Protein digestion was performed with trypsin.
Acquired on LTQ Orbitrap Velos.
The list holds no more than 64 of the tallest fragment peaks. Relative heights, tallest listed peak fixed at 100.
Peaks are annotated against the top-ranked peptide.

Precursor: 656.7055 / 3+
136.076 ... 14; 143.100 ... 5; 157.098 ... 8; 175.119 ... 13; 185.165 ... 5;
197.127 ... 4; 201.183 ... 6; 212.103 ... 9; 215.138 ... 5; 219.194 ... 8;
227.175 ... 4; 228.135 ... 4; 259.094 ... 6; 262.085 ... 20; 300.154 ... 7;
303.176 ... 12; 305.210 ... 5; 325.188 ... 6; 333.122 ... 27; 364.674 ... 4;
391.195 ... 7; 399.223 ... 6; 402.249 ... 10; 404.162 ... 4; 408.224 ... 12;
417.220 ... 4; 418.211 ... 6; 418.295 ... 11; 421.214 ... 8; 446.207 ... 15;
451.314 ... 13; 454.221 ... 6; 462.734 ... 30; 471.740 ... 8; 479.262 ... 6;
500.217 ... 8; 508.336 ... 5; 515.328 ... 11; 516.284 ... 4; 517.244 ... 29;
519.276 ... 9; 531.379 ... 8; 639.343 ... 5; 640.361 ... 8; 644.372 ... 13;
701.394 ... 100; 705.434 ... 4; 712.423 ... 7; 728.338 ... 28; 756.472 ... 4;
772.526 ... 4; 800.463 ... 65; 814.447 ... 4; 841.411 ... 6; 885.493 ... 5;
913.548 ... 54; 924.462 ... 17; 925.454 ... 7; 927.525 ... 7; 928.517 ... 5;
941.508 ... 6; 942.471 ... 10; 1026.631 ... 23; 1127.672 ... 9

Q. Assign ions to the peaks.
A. 701.394 y7; 800.463 y8; 913.548 y9; 517.244 b5; 728.338 b7; 333.122 b3; 1026.631 y10; 262.085 b2; 924.462 b9-H2O; 446.207 b4; 175.119 y1; 644.372 y6; 303.176 y3; 515.328 y5; 402.249 y4; 942.471 b9; 1127.672 y11; 212.103 int. PN; 157.098 int. VG; 500.217 b5-NH3; 300.154 int. GEL; 925.454 b9-NH3; 325.188 int. PNL; 399.223 int. LVGE; 418.211 a4; 215.138 int. LT; 227.175 int. IL; 228.135 int. NL; 197.127 int. LT-H2O

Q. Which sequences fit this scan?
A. M[+15.9949]NAIAPNLTILVGELVGAR
Posterior probability: 99%
Lower-ranked matches: nothing close